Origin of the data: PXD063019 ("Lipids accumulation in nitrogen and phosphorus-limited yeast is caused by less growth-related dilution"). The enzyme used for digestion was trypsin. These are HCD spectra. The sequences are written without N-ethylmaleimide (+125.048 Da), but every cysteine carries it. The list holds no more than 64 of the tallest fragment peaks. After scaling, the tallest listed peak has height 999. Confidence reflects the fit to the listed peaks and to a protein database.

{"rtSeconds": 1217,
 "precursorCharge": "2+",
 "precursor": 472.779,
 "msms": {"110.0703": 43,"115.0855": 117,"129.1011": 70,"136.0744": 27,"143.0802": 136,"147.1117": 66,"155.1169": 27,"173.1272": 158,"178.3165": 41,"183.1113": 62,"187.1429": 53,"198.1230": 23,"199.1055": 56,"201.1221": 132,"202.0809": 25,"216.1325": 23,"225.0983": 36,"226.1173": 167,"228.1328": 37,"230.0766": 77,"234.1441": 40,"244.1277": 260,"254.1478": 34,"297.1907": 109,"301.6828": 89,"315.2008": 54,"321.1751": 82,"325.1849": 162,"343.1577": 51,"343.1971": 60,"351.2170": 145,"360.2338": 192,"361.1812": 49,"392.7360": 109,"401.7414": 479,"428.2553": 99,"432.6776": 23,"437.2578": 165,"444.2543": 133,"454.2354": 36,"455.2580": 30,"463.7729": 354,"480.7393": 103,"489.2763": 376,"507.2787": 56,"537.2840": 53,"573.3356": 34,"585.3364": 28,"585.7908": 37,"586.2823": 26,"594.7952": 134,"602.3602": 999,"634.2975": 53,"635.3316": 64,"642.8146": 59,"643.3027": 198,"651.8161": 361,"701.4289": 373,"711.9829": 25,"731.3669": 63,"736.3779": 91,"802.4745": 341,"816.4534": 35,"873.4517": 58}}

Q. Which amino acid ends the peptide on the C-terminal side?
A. Lysine [K].

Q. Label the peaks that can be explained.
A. 147.11 y1 +K | 360.23 y3 +GR | 489.28 y4 +E | 602.36 y5 +L | 301.68 y5(2+) | 701.43 y6 +V | 351.22 y6(2+) | 802.47 y7 +T | 401.74 y7(2+) | 437.26 y8(2+) +A | 143.08 b2 +AA | 244.13 b3 +T | 343.20 b4 +V | 129.10 y1-H2O | 585.34 y5-NH3 | 392.74 y7-H2O(2+) | 428.26 y8-H2O(2+) | 226.12 b3-H2O | 325.18 b4-H2O | 115.09 a2 | 216.13 a3 | 315.20 a4 | 463.77 precursor-H2O(2+) | 173.13 TV-CO internal | 183.11 TV-H2O internal | 201.12 TV internal

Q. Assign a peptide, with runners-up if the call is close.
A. AATVLEGRK
Chance of being right: 0.99
Runners-up: -

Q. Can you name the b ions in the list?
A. b2, b3 and b4.